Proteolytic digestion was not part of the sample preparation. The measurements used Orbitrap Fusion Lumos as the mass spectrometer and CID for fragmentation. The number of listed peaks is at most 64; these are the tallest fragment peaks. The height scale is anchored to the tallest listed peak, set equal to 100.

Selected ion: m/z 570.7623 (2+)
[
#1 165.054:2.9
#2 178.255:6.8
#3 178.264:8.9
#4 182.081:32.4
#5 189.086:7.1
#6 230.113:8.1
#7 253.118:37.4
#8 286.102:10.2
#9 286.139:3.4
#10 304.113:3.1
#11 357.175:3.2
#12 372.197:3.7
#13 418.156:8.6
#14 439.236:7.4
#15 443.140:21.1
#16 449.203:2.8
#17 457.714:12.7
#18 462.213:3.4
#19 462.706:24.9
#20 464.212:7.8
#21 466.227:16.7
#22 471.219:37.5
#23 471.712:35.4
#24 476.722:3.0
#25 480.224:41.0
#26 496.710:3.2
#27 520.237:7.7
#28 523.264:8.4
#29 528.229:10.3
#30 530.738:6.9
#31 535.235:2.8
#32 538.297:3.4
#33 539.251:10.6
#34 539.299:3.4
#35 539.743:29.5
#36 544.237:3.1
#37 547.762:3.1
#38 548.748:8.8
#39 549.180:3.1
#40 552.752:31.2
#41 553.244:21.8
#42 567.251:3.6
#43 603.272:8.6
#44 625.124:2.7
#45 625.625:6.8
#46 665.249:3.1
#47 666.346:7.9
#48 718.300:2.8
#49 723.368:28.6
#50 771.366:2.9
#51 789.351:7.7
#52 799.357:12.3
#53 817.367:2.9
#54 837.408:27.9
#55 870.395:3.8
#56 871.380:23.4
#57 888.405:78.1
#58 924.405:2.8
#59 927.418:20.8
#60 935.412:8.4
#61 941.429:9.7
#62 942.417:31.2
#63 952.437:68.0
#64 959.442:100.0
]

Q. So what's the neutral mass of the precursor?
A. It is 1139.510 Da, since (m/z − 1.00728) × 2 gives that value.

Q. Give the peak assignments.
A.
y1+	182.081
b2+	189.086
y2+	253.118
b3-H2O+	286.102
DGL internal	286.139
b3+	304.113
DGLA internal	357.175
b4+	418.156
b10-H2O++	471.219
b10-NH3++	471.712
y9++	476.722
b10++	480.224
y10++	520.237
b6+	603.272
y6+	666.346
b7+	718.300
y7+	723.368
y8+	837.408
b9-H2O+	870.395
b9-NH3+	871.380
b9+	888.405
y9-NH3+	935.412
b10-H2O+	941.429
b10-NH3+	942.417
y9+	952.437
b10+	959.442

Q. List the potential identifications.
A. TSDNGKDGLAY
Reliability: almost certain, 99%

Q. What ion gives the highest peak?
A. m/z 959.442 is due to b10+, that is, the first 10 residues (TSDNGKDGLA), charge 1+.

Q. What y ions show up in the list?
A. y1, y2, y6, y7, y8, y9 and y10.